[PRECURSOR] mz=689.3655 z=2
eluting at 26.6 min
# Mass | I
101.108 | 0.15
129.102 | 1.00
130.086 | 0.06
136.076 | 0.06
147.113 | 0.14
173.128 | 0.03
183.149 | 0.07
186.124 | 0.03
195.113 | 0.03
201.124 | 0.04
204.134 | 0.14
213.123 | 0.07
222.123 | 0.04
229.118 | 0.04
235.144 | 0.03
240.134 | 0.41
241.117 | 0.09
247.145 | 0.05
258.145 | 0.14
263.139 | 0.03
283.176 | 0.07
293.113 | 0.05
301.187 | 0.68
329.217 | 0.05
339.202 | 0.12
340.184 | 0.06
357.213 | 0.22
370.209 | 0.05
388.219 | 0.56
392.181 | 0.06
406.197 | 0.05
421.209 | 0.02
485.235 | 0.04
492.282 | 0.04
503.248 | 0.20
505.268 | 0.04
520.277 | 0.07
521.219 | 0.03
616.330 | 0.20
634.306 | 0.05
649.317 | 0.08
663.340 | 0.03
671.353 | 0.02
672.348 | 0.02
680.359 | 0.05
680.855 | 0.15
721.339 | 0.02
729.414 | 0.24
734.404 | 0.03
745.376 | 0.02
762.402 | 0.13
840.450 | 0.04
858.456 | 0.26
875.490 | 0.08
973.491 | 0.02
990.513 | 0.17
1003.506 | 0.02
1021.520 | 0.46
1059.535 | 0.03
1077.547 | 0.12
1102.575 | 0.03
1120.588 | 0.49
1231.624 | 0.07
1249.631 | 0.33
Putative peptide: KEVYELLDSPGK (confidence 99%)
PTMs: none
Formula: C62H100N14O21
Calculated monoisotopic mass: 1376.7187 Da
Share of listed intensity explained: 94%
Cleavages seen: 11 of 11
Protein match: Bifunctional phosphoribosylaminoimidazole carboxylase/phosphoribosylaminoimidazole succinocarboxamide synthetase (PAICS, P22234)
Residues: 19-30
Residues whose order the peaks leave open: none
Fragment annotation: a1 101.108 | y1-H2O 129.102 | y1-NH3 130.086 | Y immonium 136.076 | y1 147.113 | y2-H2O 186.124 | internal-EV-CO 201.124 | y2 204.134 | internal-EV 229.118 | internal-VY-CO 235.144 | b2-H2O 240.134 | b2-NH3 241.117 | b2 258.145 | internal-VY 263.139 | y3-H2O 283.176 | internal-YE 293.113 | y3 301.187 | a3 329.217 | b3-H2O 339.202 | b3-NH3 340.184 | b3 357.213 | y4-H2O 370.209 | y4 388.219 | internal-EVY 392.181 | internal-YEL 406.197 | y5-H2O 485.235 | a4 492.282 | y5 503.248 | internal-VYEL 505.268 | b4 520.277 | y6 616.330 | b5 649.317 | prec-H2O^2+ 680.359 | prec-NH3^2+ 680.855 | y7 729.414 | a6 734.404 | b6-NH3 745.376 | b6 762.402 | y8-H2O 840.450 | y8 858.456 | b7 875.490 | b8-NH3 973.491 | b8 990.513 | y9-H2O 1003.506 | y9 1021.520 | b9-H2O 1059.535 | b9 1077.547 | y10-H2O 1102.575 | y10 1120.588 | b11 1231.624 | y11 1249.631

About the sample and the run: The sample was taken from Homo sapiens. Recorded for this sample: run type: fraction series; strain: Hep3B; material: cells; health: hepatocellular carcinoma; method: Q Exactive, data-dependent LC-MS/MS; fraction: fraction 1. Precursors were fragmented using HCD.